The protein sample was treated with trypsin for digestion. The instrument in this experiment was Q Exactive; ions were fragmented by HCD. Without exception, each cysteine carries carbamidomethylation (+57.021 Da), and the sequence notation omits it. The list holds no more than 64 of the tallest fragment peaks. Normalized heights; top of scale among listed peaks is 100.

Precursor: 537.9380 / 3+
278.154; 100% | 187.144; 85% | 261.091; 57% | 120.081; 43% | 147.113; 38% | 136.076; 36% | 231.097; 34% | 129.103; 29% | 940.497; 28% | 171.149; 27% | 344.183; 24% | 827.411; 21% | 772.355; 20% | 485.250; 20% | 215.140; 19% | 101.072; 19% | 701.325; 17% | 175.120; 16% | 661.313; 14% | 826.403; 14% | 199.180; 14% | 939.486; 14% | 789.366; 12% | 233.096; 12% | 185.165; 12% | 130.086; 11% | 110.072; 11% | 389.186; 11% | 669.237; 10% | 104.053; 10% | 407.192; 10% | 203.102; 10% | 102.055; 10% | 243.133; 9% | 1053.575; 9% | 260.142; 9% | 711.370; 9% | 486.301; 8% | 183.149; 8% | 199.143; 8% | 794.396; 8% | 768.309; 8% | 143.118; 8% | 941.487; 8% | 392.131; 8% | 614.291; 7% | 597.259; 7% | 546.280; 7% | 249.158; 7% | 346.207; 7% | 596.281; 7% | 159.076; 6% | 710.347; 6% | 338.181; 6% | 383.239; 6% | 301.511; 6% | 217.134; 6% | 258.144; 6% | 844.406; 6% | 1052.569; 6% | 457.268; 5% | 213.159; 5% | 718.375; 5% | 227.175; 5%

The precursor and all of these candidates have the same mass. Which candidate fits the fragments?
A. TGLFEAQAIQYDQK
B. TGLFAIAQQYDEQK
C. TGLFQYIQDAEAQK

C: TGLFQYIQDAEAQK. Ion matches (b and y): 3 for A, 2 for B and 7 for C.

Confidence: 99%
Peak assignments: 101.072 -> imm. Q; 102.055 -> imm. E; 120.081 -> imm. F; 129.103 -> y1-H2O; 130.086 -> y1-NH3; 136.076 -> imm. Y; 147.113 -> y1; 159.076 -> b2; 258.144 -> y2-NH3; 346.207 -> y3; 485.250 -> y12+++; 546.280 -> y5; 661.313 -> y6; 710.347 -> b6; 772.355 -> y7-NH3; 789.366 -> y7
Probable second peptide in the scan: TLTELILDAQEHVK, charge 3, m/z 537.30; its peaks: 215.140 -> b2; 383.239 -> y3; 826.403 -> y7; 939.486 -> y8; 1052.569 -> y9